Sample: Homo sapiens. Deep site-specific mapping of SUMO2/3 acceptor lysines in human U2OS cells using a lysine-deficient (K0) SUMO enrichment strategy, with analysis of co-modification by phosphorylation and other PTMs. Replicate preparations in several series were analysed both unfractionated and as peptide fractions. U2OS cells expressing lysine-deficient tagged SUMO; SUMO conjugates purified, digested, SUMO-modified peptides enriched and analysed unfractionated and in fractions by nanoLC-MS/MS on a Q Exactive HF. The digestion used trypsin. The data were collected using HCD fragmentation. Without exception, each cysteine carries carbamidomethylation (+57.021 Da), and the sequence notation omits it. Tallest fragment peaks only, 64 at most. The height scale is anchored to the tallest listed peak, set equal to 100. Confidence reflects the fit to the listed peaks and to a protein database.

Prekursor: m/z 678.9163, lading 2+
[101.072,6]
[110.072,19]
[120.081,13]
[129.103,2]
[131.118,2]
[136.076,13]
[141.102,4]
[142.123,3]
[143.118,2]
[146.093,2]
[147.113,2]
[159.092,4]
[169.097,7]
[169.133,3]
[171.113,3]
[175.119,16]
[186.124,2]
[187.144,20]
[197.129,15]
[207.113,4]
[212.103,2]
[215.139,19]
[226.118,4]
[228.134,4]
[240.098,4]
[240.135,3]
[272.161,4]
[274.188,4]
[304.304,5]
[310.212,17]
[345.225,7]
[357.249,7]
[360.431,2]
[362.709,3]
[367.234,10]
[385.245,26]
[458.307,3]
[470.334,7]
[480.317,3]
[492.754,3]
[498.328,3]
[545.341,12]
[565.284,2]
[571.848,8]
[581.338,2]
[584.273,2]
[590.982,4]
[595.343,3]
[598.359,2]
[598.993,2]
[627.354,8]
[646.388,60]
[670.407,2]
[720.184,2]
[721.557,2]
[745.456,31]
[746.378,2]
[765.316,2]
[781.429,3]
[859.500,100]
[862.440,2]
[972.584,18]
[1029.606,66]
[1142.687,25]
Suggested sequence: LTLGINVTSIAVR
Estimated confidence: 99%
Modified residues: none
Molecular formula: C60H109N17O18
Theoretical neutral mass: 1355.8136 Da
Error: +3.2 ppm
Share of listed intensity explained: 77%
Neutral mass: 1355.818 Da
Order not fixed by the main ion series: L1-T2
Explained peaks: 143.12: internal LG-CO, 171.11: internal LG, 175.12: y1, 187.14: a2, 197.13: b2-H2O, 215.14: b2, 228.13: internal IN, 272.16: internal TLG, 274.19: y2, 310.21: b3-H2O, 345.23: y3, 357.25: a4, 367.23: b4-H2O, 385.25: b4, 458.31: y4, 470.33: a5, 480.32: b5-H2O, 498.33: b5, 545.34: y5, 571.85: y11++, 595.34: b6-NH3, 646.39: y6, 670.41: prec-NH3++, 745.46: y7, 859.50: y8, 972.58: y9, 1029.61: y10, 1142.69: y11